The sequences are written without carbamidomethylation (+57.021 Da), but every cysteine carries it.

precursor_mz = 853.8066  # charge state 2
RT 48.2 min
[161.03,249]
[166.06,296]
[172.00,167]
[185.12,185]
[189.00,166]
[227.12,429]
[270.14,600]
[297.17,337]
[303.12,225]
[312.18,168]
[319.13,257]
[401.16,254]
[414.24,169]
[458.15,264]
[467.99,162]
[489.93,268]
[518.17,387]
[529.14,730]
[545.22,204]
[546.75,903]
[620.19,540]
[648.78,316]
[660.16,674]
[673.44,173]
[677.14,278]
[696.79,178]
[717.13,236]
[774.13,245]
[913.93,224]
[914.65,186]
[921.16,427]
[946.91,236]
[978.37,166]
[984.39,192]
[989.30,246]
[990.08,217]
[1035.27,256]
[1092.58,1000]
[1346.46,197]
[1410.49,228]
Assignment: DPGMGAMGGM[+15.9949]GGGM[+15.9949]GGGMF (prob. 0.99)
Error: -2.4 ppm | Share of listed intensity explained: 48% | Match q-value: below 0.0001 | Stretches of unproven order: D1-G3
Identified fragments: 166.06 is y1, 297.17 is y2, 467.99 is y5, 270.14 is b3, 401.16 is b4, 458.15 is b5, 529.14 is b6, 660.16 is b7, 717.13 is b8, 774.13 is b9, 921.16 is b10, 978.37 is b11, 1035.27 is b12, 1092.58 is b13, 1410.49 is b17, 185.12 is a2

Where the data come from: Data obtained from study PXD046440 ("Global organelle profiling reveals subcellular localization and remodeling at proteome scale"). Organisms in this study: Homo sapiens and Human coronavirus OC43. The sample: strain: HEK293; material: cells. Peptides were generated by digestion with trypsin. MS2 spectra: HCD, acquired on Orbitrap Fusion Lumos. Fragment masses are of low resolution, good to about 0.5 m/z.